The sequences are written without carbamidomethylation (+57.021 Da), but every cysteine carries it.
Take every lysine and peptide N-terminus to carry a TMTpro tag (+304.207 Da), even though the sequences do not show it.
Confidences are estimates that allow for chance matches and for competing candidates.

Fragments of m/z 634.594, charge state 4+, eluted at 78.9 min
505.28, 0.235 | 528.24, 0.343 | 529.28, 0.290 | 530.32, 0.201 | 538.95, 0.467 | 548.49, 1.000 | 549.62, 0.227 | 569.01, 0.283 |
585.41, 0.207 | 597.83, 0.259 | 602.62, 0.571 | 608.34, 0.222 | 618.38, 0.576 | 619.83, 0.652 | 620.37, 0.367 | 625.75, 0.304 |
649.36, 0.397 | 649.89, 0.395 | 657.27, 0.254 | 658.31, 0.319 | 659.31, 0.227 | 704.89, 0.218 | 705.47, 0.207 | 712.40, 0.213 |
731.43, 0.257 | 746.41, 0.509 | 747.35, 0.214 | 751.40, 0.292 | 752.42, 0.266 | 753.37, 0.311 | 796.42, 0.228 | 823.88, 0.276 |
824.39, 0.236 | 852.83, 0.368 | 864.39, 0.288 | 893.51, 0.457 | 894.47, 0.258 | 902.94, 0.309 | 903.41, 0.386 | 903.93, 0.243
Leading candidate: AELLTGPHDLGPHFSEELIR
Chance of being right: 0.99
Other candidates: -
Formula: C108[13C]7H180N28[15N]2O34 | Bond coverage: 10 of 19 | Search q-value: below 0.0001 | Protein's organism: Streptomyces formicae | Precursor neutral mass: 2534.347 Da | Order not shown by the fragments: A1-E2, P7-D9, L10-G11, S15-R20
Marked peaks:
b2: 505.28
b13^3+: 548.49
y16^3+: 602.62
b3: 618.38
b9^2+: 619.83
y11^2+: 649.36
b11^2+: 704.89
b4: 731.43
y6: 746.41
y6 isotope: 747.35
b12^2+: 753.37
y14^2+: 823.88
y15^2+: 852.83
y7: 893.51
y7 isotope: 894.47
y16^2+: 903.41

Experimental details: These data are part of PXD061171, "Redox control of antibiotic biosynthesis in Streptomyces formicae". The origin of the sample is Streptomyces formicae. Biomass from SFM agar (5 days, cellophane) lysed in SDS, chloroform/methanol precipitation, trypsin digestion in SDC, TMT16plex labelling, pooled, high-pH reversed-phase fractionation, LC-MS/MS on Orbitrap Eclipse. The sample: material: whole-cell biomass; medium: SFM agar; time: 5 days growth. Enzyme used for proteolysis: trypsin. Measured on Orbitrap Eclipse (CID). Low-resolution MS/MS; allow 0.5 m/z on fragment masses.